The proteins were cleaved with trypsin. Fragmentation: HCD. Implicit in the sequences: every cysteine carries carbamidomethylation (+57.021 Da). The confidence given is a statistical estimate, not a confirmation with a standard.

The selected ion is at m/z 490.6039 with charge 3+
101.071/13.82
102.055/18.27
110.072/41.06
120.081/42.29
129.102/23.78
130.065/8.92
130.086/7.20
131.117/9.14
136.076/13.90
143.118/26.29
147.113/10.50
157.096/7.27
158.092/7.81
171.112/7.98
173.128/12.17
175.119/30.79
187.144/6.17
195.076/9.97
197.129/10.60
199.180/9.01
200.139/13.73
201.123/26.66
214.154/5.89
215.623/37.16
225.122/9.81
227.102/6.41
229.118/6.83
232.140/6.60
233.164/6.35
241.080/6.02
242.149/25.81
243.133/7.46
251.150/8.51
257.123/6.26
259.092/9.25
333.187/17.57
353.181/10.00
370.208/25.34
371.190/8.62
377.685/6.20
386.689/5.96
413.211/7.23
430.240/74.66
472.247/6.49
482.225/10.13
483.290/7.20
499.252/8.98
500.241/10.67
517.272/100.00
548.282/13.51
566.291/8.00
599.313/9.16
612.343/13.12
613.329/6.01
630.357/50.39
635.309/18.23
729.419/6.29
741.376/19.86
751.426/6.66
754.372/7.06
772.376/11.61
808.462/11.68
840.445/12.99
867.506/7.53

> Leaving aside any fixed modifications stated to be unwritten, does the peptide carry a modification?
Modifications to report: none.

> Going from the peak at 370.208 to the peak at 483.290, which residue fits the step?
The distance between the peaks is 113.082, which fits the residue mass of leucine or isoleucine (L/I), 113.084.

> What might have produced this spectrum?
IQQLEEVLSPTGR (prob. 99%)

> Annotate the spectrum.
Q immonium (101.071); E immonium (102.055); y1-NH3 (158.092); internal LS-CO (173.128); y1 (175.119); internal LS (201.123); a2 (214.154); y4 2+ (215.623); b2-NH3 (225.122); internal EV (229.118); y2 (232.140); internal EE-H2O (241.080); b2 (242.149); internal LE (243.133); internal QQ (257.123); internal EE (259.092); y3 (333.187); b3-NH3 (353.181); b3 (370.208); internal QLE (371.190); y4-NH3 (413.211); y4 (430.240); b4 (483.290); internal QQLE (499.252); y5-NH3 (500.241); y5 (517.272); y6-NH3 (613.329); y6 (630.357); y7 (729.419); b6 (741.376); b7 (840.445)

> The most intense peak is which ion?
It is y5 at m/z 517.272: the last 5 residues (SPTGR), charge 1+.

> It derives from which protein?
Coiled-coil domain-containing protein 159 (CCDC159, P0C7I6), residues 71 to 83.

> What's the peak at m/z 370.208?
At m/z 370.208: b3, corresponding to the first 3 residues (IQQ), charge 1+.

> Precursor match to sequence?
The error is +0.9 ppm, given a calculated m/z of 490.6035.